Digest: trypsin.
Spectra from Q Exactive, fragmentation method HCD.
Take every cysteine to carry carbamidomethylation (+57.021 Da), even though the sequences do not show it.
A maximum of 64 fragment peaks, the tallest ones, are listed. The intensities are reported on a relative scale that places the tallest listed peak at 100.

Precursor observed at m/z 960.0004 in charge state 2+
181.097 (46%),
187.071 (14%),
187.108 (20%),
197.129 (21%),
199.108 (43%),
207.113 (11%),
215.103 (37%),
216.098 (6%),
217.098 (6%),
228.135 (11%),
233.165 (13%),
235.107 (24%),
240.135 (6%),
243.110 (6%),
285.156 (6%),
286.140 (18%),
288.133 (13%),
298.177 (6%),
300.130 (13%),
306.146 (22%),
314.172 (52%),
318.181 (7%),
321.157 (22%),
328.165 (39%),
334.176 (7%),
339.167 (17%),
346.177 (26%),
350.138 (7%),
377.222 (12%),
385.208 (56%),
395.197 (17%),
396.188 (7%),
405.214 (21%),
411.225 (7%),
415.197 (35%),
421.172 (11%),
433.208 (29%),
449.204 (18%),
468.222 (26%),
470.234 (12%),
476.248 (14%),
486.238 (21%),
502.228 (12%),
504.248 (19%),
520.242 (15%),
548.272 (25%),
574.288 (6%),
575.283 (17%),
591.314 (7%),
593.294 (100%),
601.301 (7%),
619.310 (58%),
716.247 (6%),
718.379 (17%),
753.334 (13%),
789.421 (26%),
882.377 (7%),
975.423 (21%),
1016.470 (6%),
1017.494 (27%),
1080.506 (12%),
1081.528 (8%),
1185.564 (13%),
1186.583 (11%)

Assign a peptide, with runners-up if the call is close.
1) DVVAYAVQNGIPVPTFSAA, confident

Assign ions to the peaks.
a2 187.108, b2 215.103, int. NGI 285.156, int. VPT 298.177, int. QNG 300.130, int. AYA 306.146, b3 314.172, int. PTF-H2O 328.165, int. VAY 334.176, int. PTF 346.177, b4 385.208, y4 395.197, int. VAYA 405.214, int. PTFS 433.208, int. PTFSA 504.248, b5 548.272, y6-H2O 575.283, a6 591.314, y6 593.294, b6-H2O 601.301, b6 619.310, b7 718.379, y8 789.421, b10 1017.494

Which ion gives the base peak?
m/z: 593.294 | Ion: y6 | Description: the last 6 residues (PTFSAA), charge 1+

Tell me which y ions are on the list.
y4, y6 and y8.

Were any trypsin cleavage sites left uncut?
No missed cleavages.